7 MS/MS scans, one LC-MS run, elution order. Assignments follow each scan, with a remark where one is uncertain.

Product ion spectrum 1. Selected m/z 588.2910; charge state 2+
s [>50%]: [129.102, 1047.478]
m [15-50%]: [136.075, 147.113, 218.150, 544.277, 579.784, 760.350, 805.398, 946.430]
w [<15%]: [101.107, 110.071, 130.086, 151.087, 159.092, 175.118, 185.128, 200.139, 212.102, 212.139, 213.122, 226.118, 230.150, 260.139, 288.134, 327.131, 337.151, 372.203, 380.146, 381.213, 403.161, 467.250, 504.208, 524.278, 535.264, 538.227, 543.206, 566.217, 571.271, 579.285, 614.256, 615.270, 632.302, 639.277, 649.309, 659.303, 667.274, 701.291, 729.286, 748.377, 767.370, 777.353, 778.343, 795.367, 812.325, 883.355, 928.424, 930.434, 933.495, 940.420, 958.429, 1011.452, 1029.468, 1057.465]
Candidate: KTWTDYYAK
Match probability: 99%
Organism: Akkermansia muciniphila
Fragment ions: a1 = 101.107, y1-H2O = 129.102, y1-NH3 = 130.086, imm Y = 136.075, y1 = 147.113, imm W = 159.092, y2-H2O = 200.139, b2-H2O = 212.139, b2-NH3 = 213.122, y2 = 218.150, b2 = 230.150, TW-CO internal = 260.139, TW internal = 288.134, YY internal = 327.131, TDY internal = 380.146, y3 = 381.213, WTD internal = 403.161, TWTD internal = 504.208, TDYY internal = 543.206, y4 = 544.277, precursor-H2O^2+ = 579.285, b5 = 632.302, y5 = 659.303, y6 = 760.350, a6 = 767.370, b6-H2O = 777.353, b6-NH3 = 778.343, b6 = 795.367, y7-H2O = 928.424, a7 = 930.434, b7-H2O = 940.420, y7 = 946.430, b7 = 958.429, b8-H2O = 1011.452, b8 = 1029.468, y8 = 1047.478

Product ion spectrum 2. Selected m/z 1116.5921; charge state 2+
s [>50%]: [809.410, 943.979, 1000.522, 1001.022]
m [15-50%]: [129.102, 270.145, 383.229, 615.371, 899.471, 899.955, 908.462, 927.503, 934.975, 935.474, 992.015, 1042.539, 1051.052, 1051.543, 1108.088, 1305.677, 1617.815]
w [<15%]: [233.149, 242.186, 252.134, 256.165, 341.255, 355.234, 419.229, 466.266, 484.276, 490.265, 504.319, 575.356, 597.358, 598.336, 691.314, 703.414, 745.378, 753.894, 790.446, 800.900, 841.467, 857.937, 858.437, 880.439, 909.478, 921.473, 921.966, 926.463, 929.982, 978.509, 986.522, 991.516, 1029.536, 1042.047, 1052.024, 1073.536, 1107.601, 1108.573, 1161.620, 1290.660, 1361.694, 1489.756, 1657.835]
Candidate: LKVYAGASHPHEAQQPTAITL
Match probability: 99%
Organism: Akkermansia muciniphila
Fragment ions: y2 = 233.149, b2 = 242.186, PTA-H2O internal = 252.134, PTA internal = 270.145, b3 = 341.255, PTAI internal = 383.229, PTAIT internal = 484.276, b4 = 504.319, b5 = 575.356, y6-H2O = 597.358, y6 = 615.371, PHEAQQ internal = 691.314, b7 = 703.414, b14^2+ = 745.378, b8 = 790.446, b15^2+ = 809.410, b16^2+ = 857.937, b16^2+ isotope = 858.437, b17-NH3^2+ = 899.955, b17^2+ = 908.462, b9 = 927.503, b18-H2O^2+ = 934.975, b18-NH3^2+ = 935.474, b18^2+ = 943.979, b19-H2O^2+ = 991.516, b19-NH3^2+ = 992.015, b19^2+ = 1000.522, b19^2+ isotope = 1001.022, b20-H2O^2+ = 1042.047, b20-NH3^2+ = 1042.539, b20^2+ = 1051.052, y20-NH3^2+ = 1051.543, precursor-NH3^2+ = 1108.088, b11 = 1161.620, b12 = 1290.660, y12 = 1305.677, b13 = 1361.694, b14 = 1489.756, b15 = 1617.815, y16 = 1657.835

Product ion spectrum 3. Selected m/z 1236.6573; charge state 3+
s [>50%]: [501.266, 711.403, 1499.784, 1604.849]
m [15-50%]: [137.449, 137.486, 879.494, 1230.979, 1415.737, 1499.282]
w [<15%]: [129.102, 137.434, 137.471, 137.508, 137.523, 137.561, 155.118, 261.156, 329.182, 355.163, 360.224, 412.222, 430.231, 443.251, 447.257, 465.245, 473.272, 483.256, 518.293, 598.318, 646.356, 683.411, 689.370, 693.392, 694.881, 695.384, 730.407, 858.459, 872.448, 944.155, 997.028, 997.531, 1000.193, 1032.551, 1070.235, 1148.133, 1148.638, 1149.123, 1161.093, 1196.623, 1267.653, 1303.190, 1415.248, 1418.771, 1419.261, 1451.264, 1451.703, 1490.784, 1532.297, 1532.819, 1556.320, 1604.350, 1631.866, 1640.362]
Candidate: KAETAPIPAPQAAAAAANAPVAGVRPGAGTSAPEQASVNK
Match probability: 90%
Organism: Akkermansia muciniphila
Fragment ions: y1-H2O = 129.102, y2 = 261.156, b3 = 329.182, PEQ internal = 355.163, y3 = 360.224, b4-H2O = 412.222, b4 = 430.231, y4 = 447.257, PAPQA internal = 465.245, a5 = 473.272, b5-H2O = 483.256, b5 = 501.266, y5 = 518.293, b6 = 598.318, y6 = 646.356, a7 = 683.411, b7-H2O = 693.392, b15^2+ = 694.881, b15^2+ isotope = 695.384, b7 = 711.403, b19^2+ = 858.459, y8 = 872.448, b9 = 879.494, y21^2+ = 997.028, y21^2+ isotope = 997.531, y22^2+ = 1032.551, b25^2+ = 1148.133, b25^2+ isotope = 1148.638, precursor-NH3^3+ = 1230.979, y31^2+ = 1415.248, y33^2+ = 1499.282, y35^2+ = 1604.350

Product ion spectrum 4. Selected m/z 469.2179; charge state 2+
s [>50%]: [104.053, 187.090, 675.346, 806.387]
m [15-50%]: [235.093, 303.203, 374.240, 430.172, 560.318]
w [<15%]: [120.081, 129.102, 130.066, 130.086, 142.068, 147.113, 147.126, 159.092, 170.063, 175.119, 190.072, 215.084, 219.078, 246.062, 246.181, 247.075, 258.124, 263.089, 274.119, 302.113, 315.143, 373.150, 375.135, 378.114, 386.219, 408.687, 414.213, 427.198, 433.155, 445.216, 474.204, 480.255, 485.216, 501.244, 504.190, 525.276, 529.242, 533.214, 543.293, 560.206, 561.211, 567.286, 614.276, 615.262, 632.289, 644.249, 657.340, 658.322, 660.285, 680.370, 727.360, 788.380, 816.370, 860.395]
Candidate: MMDWAGVK
Match probability: 99%
Organism: Akkermansia muciniphila
Fragment ions: imm M = 104.053, y1-H2O = 129.102, y1-NH3 = 130.086, y1 = 147.113, imm W = 159.092, MD-CO internal = 219.078, a2 = 235.093, y2 = 246.181, MD internal = 247.075, WA internal = 258.124, b2 = 263.089, DW-CO internal = 274.119, DW internal = 302.113, y3 = 303.203, WAG internal = 315.143, DWA internal = 373.150, y4 = 374.240, b3 = 378.114, WAGV internal = 414.213, DWAG internal = 430.172, MDW internal = 433.155, MDWA internal = 504.190, y5-NH3 = 543.293, y5 = 560.318, y6-H2O = 657.340, y6-NH3 = 658.322, y6 = 675.346, y7-H2O = 788.380, y7 = 806.387
Further peaks fit a co-eluting peptide: KDASPDLISSAFR, charge 3, m/z 469.58; its peaks: y1 = 175.119, y4 = 480.255, y5 = 567.286, b6 = 614.276, y6 = 680.370, b7 = 727.360

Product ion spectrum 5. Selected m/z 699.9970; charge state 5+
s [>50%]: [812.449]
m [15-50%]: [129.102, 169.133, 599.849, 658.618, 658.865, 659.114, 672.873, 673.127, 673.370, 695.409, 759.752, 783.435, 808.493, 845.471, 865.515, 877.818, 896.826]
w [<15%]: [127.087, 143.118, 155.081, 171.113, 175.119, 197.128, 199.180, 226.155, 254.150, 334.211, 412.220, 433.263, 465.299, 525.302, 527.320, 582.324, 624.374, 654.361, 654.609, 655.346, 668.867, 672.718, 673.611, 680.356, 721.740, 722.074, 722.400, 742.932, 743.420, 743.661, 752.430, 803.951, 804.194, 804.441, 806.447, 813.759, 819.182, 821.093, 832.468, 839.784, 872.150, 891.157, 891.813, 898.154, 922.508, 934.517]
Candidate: GLIKDPALGPVSANFLFRDSAKPGDTITLGIRR
Match probability: 99%
Organism: Akkermansia muciniphila
Fragment ions: GP-CO internal = 127.087, a2 = 143.118, GP internal = 155.081, PV-CO internal = 169.133, b2 = 171.113, y1 = 175.119, PV internal = 197.128, KP internal = 226.155, GPV internal = 254.150, KDPA internal = 412.220, b9^2+ = 433.263, y8^2+ = 465.299, b5 = 527.320, y11^2+ = 599.849, b6 = 624.374, b14-NH3^2+ = 658.865, y18^3+ = 672.718, b7 = 695.409, y19^3+ = 721.740, y19^3+ isotope = 722.074, y14^2+ = 742.932, y20^3+ = 759.752, y21^3+ = 783.435, b8 = 808.493, y22^3+ = 812.449, y23^3+ = 845.471, b9 = 865.515, y24^3+ = 877.818, y25^3+ = 896.826, y26^3+ = 934.517

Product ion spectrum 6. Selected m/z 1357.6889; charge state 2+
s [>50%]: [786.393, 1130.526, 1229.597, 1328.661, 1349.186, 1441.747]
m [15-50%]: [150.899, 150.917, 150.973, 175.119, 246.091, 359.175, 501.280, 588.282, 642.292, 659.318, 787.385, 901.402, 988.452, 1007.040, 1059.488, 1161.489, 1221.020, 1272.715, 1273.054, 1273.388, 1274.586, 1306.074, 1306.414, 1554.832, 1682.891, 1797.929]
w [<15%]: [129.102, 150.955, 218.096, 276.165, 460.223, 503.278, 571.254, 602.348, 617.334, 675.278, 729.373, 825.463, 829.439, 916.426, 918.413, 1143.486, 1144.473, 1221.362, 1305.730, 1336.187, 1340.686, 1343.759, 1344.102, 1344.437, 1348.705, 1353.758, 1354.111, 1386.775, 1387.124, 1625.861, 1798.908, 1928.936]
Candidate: NTSGNLDLIEQLIENTRGESQQVR
Match probability: 60%
Fragment ions: y1 = 175.119, y5 = 617.334, y14^2+ = 829.439, y17^2+ = 1007.040, precursor-H2O^2+ = 1348.705, precursor-NH3^2+ = 1349.186
Further peaks fit a co-eluting peptide: NMITGAAQMDGAILVVAASDGPMPQTR, charge 2, m/z 1358.17; its peaks: b2 = 246.091, y2 = 276.165, b3 = 359.175, b4 = 460.223, y4 = 501.280, b6 = 588.282, b7 = 659.318, y6 = 729.373, y7 = 786.393, b9 = 918.413, y9 = 988.452, y10 = 1059.488, y11 = 1130.526, y12 = 1229.597, b13 = 1274.586, y13 = 1328.661, y14 = 1441.747, y15 = 1554.832, y16 = 1625.861, y17 = 1682.891

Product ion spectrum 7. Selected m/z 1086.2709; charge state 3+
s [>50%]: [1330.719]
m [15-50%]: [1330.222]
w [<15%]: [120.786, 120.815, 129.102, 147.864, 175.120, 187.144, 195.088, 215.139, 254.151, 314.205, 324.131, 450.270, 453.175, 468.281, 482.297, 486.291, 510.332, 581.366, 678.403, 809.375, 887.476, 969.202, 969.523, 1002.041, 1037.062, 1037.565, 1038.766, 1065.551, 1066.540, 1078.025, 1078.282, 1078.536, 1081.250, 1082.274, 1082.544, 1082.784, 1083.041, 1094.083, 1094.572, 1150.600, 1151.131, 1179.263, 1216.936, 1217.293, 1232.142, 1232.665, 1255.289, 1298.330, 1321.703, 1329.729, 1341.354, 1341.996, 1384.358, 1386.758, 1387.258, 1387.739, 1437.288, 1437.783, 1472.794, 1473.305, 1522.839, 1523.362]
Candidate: TLVATLPVYLNALTGMGVHVVTVNDYLARR
Match probability: 60%
Fragment ions: y1 = 175.120, a2 = 187.144, b2 = 215.139, b3 = 314.205, b5-H2O = 468.281, b5 = 486.291, b6-H2O = 581.366, y5 = 678.403, b24^2+ = 1232.665, y24^2+ = 1329.729

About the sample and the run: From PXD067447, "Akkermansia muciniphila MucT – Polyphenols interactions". The sample was sourced from Akkermansia muciniphila ATCC BAA-835. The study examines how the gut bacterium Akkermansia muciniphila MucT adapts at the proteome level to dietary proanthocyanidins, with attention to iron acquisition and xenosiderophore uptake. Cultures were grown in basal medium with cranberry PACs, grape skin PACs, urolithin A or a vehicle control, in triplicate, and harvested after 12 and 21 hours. Recorded for this sample: strain: MucT (ATCC BAA-835); material: cells; medium: basal medium; treatment: vehicle control; time: 21 h. The proteins underwent trypsin digestion. Spectra were recorded on Orbitrap Exploris 480 using HCD fragmentation.